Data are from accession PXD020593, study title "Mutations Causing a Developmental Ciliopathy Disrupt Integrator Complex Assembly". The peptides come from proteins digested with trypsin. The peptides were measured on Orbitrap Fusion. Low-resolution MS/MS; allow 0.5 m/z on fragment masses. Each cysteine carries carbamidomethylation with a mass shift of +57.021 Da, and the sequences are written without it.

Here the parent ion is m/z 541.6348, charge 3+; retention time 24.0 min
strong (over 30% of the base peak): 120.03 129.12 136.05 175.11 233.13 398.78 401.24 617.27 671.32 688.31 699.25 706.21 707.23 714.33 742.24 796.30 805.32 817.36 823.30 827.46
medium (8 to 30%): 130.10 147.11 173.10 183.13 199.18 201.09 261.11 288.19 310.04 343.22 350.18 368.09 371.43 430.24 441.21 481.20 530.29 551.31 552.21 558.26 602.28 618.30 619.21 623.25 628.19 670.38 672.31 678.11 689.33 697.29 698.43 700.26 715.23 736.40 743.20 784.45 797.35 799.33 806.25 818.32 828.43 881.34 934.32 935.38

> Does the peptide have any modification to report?
Modifications to report: none.

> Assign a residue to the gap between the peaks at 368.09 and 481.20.
The distance between the peaks is 113.11, which fits the residue mass of leucine or isoleucine (L/I), 113.08.

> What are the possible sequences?
* THELFNPLLQSPVK [0.99]

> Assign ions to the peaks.
  120.03 immonium F
  671.32 y6
  742.24 b6
  129.12 y1-H2O
  481.20 b4
  441.21 y8^2
  343.22 y3
  672.31 y6+i
  743.20 b6+i
  881.34 y8
  628.19 b5 or y11^2
  368.09 b3
  147.11 y1
  430.24 y4
  558.26 y5
  784.45 y7